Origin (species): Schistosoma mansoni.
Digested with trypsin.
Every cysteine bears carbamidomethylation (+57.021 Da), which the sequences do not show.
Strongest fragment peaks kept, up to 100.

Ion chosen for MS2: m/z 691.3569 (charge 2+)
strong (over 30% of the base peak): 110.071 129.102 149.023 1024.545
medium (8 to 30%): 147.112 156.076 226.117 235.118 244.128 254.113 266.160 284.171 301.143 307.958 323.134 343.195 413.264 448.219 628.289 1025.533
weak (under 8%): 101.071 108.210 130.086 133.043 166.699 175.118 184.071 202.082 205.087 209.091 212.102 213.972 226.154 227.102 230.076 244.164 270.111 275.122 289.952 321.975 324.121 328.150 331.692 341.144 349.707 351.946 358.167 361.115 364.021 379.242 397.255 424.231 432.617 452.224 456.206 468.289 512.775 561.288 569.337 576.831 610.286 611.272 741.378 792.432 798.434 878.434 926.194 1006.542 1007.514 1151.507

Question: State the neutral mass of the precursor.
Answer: The expression (m/z − 1.00728) × 2 evaluates to 1380.699 Da.

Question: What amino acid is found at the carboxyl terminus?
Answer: Lysine [K].

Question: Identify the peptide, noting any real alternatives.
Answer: NDKPETQTAIHK
Assignment confidence: 0.99

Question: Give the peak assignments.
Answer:
- 101.071: immonium Q
- 110.071: immonium H
- 129.102: y1-18
- 130.086: y1-17
- 147.112: y1
- 202.082: a2
- 230.076: b2
- 266.160: y2-18
- 284.171: y2
- 328.150: internal PET
- 341.144: b3-17
- 358.167: b3
- 379.242: y3-18
- 397.255: y3
- 456.206: internal PETQ
- 468.289: y4
- 512.775: y9^2
- 569.337: y5
- 576.831: y10^2
- 628.289: internal PETQTA
- 798.434: y7
- 1006.542: y9-18
- 1007.514: y9-17
- 1024.545: y9

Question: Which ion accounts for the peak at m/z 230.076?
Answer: m/z 230.076, ion b2, the first 2 residues (ND), charge 1+.

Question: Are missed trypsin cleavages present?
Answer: None.

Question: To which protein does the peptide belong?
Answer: Snf7-related (G4VK88), residues 13 to 24.

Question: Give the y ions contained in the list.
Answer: y1, y2, y3, y4, y5, y7, y9 and y10.